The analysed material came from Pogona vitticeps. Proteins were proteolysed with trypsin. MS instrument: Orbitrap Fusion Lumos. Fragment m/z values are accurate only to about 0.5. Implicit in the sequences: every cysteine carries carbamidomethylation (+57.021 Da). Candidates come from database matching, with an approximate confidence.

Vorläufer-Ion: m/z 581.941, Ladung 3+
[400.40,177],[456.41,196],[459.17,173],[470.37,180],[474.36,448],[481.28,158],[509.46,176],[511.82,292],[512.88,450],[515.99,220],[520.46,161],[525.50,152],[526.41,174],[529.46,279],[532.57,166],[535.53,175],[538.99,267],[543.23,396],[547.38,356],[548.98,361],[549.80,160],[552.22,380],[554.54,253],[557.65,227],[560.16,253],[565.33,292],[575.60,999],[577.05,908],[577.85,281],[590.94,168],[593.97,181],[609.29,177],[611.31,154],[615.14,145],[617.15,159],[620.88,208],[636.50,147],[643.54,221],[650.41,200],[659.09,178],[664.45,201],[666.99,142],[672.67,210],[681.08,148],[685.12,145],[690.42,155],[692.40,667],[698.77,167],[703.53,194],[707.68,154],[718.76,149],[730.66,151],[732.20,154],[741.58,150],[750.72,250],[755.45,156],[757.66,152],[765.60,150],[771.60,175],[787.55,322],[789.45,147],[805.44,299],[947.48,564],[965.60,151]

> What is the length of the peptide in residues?
The peptide has 13 residues.

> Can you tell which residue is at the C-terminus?
R (arginine).

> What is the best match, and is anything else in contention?
  RSSKCCCIYEKPR | confident

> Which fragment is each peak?
mz,ion
400.40,y3+
529.46,y4+
692.40,y5+
805.44,y6+
965.60,y7+
643.54,y9++
707.68,y10++
459.17,b4+
470.37,b7++